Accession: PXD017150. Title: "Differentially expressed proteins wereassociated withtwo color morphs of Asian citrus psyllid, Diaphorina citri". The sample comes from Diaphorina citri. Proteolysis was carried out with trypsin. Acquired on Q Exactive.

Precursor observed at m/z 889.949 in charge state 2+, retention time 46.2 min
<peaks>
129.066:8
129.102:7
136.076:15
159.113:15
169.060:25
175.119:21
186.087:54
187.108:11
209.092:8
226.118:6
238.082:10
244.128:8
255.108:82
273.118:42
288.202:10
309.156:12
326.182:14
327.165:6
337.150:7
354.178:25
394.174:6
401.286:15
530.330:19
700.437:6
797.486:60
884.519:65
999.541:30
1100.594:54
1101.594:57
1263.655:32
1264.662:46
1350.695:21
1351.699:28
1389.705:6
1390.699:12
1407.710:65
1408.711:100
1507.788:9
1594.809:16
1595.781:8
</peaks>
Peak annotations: {"175.119": "y1 +R", "288.202": "y2 +I", "401.286": "y3 +I", "530.330": "y4 +E", "700.437": "y6 +GI", "797.486": "y7 +P", "884.519": "y8 +S", "999.541": "y9 +D", "1100.594": "y10 +T", "1263.655": "y11 +Y", "1350.695": "y12 +S", "1407.710": "y13 +G", "186.087": "b2 +GQ", "273.118": "b3 +S", "1389.705": "y13-H2O", "169.060": "b2-NH3", "255.108": "b3-H2O", "354.178": "b4-H2O", "159.113": "int(SV-CO)", "187.108": "int(SV)", "226.118": "int(SVG-H2O)", "244.128": "int(SVG)", "136.076": "imm. Y", "1101.594": "y10 isotope", "1264.662": "y11 isotope", "1351.699": "y12 isotope", "1408.711": "y13 isotope"}
Ranked matches:
1) GQSVGSYTDSPGIEIIR (99%)
Calculated mass: 1777.8846 Da | Bond coverage: 14 of 16 | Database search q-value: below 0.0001 | Source protein: alanine transaminase (LOC103513332, A0A3Q0J6M8) | Stretches of unproven order: G1-Q2, G12-I13